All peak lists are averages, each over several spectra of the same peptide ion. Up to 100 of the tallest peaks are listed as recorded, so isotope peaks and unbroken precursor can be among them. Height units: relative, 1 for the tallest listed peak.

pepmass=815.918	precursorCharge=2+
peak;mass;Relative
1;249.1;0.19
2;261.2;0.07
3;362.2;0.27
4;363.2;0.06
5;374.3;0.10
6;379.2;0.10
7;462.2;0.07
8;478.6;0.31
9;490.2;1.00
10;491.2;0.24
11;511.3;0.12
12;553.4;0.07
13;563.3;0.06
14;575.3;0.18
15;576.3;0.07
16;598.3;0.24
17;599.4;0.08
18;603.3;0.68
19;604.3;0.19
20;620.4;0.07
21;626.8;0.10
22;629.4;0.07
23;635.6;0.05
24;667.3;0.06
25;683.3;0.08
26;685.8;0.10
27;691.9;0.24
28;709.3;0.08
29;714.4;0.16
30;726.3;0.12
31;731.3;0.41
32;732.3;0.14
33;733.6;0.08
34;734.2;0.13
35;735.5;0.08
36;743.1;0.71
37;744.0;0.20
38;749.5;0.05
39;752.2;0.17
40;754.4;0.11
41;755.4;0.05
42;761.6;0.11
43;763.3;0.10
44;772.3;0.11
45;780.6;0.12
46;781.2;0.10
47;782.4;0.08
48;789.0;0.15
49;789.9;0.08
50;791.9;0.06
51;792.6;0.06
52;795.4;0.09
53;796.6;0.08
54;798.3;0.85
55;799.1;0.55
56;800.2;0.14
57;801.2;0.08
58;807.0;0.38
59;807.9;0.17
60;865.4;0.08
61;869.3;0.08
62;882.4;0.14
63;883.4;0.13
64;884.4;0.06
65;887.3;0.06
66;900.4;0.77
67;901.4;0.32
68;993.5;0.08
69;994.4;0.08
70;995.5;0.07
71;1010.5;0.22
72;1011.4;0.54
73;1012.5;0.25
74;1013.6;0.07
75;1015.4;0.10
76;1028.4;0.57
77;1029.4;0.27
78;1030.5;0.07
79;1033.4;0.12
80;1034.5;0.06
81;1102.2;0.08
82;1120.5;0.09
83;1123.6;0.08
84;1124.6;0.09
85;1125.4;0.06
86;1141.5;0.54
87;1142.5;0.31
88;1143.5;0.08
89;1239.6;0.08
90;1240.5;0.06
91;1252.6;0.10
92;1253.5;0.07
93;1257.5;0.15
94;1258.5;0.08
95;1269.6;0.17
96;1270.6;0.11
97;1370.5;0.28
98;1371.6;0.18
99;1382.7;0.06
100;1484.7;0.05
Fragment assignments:
249.1: b2
261.2: y2
362.2: b3
363.2: b3 M+1
374.3: y3
462.2: a4
490.2: b4
491.2: b4 M+1
511.3: y4
575.3: a5
598.3: y5
599.4: y5 M+1
603.3: b5
604.3: b5 M+1
629.4: b11++
685.8: b12++
691.9: y12++
709.3: y6-NH3
714.4: b6-NH3
726.3: y6
731.3: b6
732.3: b6 M+1
743.1: b13++
795.4: y7-H2O
807.0: prec-H2O++
882.4: y8-H2O
887.3: b8-H2O
900.4: y8
901.4: y8 M+1
1010.5: y9-H2O
1011.4: y9-NH3
1012.5: y9-NH3 M+1
1015.4: b9-H2O
1028.4: y9
1029.4: y9 M+1
1033.4: b9
1034.5: b9 M+1
1120.5: b10
1123.6: y10-H2O
1141.5: y10
1142.5: y10 M+1
1239.6: b11-H2O
1252.6: y11-NH3
1253.5: y11-NH3 M+1
1257.5: b11
1258.5: b11 M+1
1269.6: y11
1270.6: y11 M+1
1370.5: b12
1371.6: b12 M+1
1382.7: y12
1484.7: b13
First choice: Q[-17.0265]HLQIQSSQSHLNK, probability 0.99
Monoisotopic mass: 1629.8223 Da; Backbone bonds with an ion: 11 of 13; From protein: Glycine N-acyltransferase (Glyat, Q5PQT3); Position in protein: 100-113; Organism: Rattus norvegicus; Order not shown by the fragments: Q1-H2

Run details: Organism(s): Rattus norvegicus. The technique used to fragment the peptides was CID. Fragment m/z values are accurate only to about 0.5.